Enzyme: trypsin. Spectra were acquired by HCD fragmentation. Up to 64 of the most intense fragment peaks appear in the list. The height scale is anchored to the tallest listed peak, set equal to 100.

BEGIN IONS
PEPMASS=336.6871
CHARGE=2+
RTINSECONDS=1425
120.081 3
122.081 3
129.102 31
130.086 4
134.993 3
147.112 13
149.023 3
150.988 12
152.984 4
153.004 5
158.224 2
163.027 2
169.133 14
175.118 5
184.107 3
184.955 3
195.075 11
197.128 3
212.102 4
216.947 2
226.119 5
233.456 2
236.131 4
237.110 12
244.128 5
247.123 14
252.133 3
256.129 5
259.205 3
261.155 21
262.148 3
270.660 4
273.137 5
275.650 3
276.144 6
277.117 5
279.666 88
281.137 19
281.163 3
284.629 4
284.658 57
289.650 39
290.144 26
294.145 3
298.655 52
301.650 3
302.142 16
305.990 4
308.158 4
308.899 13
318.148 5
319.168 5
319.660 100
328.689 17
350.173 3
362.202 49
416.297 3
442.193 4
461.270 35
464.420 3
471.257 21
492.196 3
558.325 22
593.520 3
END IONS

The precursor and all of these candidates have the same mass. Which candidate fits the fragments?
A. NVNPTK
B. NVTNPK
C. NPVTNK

Choice C (NPVTNK). How many b and y ions match? 3 for A, 3 for B and 7 for C.

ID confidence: high
Fragment assignments:
ion	m/z
y1	147.112
y2	261.155
y3	362.202
y4	461.270
y5	558.325
y5²⁺	279.666
b2	212.102
y1-H2O	129.102
y1-NH3	130.086
y2-NH3	244.128
y5-H2O²⁺	270.660
b2-NH3	195.075
b3-NH3	294.145
a2	184.107